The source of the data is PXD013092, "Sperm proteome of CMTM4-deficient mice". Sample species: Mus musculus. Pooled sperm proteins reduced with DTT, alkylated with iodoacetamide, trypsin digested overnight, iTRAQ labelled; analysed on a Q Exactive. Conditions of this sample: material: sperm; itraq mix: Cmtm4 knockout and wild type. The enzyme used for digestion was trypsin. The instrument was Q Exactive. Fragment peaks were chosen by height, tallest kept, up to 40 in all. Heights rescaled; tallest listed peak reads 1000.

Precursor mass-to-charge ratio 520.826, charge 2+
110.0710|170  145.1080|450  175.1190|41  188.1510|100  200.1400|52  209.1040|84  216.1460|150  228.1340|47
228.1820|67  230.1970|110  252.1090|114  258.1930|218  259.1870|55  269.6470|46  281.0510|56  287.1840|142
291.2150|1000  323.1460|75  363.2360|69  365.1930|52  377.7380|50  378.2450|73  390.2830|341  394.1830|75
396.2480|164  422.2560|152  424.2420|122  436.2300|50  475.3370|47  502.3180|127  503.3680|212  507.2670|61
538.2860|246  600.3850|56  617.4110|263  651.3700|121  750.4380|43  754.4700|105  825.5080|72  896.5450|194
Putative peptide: [iTRAQ4plex]-AAHNLVK[iTRAQ4plex] (0.99)
PTMs: an iTRAQ 4-plex tag on the N-terminus and an iTRAQ 4-plex tag on K7 | Theoretical neutral mass: 1039.6382 Da | Protein match: ATP-dependent 6-phosphofructokinase, muscle type (Pfkm, P47857) | Location: 101-107 | Organism: Mus musculus
Fragment assignments:
110.0710|170(H immonium)  145.1080|450(cleaved tag)  175.1190|41(none)  188.1510|100(a1)  200.1400|52(int(NL-CO))  209.1040|84(int(AH))  216.1460|150(b1)  228.1340|47(int(NL))
228.1820|67(none)  230.1970|110(none)  252.1090|114(int(HN))  258.1930|218(none)  259.1870|55(a2)  269.6470|46(b4++)  281.0510|56(none)  287.1840|142(b2)
291.2150|1000(y1)  323.1460|75(int(AHN))  363.2360|69(none)  365.1930|52(int(HNL))  377.7380|50(y5++)  378.2450|73(none)  390.2830|341(y2)  394.1830|75(none)
396.2480|164(a3)  422.2560|152(none)  424.2420|122(b3)  436.2300|50(int(AHNL))  475.3370|47(none)  502.3180|127(none)  503.3680|212(y3)  507.2670|61(none)
538.2860|246(b4)  600.3850|56(y4-NH3)  617.4110|263(y4)  651.3700|121(b5)  750.4380|43(b6)  754.4700|105(y5)  825.5080|72(y6)  896.5450|194(none)